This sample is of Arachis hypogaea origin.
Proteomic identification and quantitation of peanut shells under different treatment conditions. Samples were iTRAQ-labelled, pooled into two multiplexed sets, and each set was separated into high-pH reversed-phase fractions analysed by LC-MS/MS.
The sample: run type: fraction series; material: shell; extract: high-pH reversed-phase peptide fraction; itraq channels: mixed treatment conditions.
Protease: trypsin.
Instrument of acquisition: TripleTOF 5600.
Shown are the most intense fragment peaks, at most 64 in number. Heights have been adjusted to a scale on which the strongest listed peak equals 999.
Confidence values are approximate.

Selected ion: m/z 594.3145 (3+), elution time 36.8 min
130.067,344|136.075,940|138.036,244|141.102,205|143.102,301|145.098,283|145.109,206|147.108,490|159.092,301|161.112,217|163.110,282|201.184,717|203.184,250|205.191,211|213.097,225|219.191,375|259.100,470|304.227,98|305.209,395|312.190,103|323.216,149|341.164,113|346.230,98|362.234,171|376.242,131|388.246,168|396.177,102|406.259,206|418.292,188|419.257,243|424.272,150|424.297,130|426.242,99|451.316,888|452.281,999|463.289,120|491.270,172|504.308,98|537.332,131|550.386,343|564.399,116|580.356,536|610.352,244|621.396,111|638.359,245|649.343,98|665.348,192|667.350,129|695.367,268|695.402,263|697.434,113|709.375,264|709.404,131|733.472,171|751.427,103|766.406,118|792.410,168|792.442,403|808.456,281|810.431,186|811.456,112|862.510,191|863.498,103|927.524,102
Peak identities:
m/z 136.075: imm Y
m/z 159.092: imm W
m/z 305.209: tag ion
m/z 451.316: y1+
m/z 452.281: b1+
m/z 580.356: y2+
m/z 610.352: a2+
m/z 638.359: b2+
m/z 665.348: y8++
m/z 709.404: b3+
m/z 792.442: b4-H2O+
m/z 808.456: y4+
m/z 810.431: b4+
Call: [iTRAQ8plex]-FWATYIDEK[iTRAQ8plex]
P(correct): 0.99
Mods: an iTRAQ 8-plex tag on the N-terminus and an iTRAQ 8-plex tag on K9
Formula: C71[13C]14H125N17[15N]2O22
Error: -24.7 ppm
Cleavages seen: 7 of 8
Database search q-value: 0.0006
From protein: glutathione transferase (Ahy_B03g062659, A0A444ZV31)
Position in protein: 100-108
Taxon: Arachis hypogaea
Residues whose order the peaks leave open: I6-D7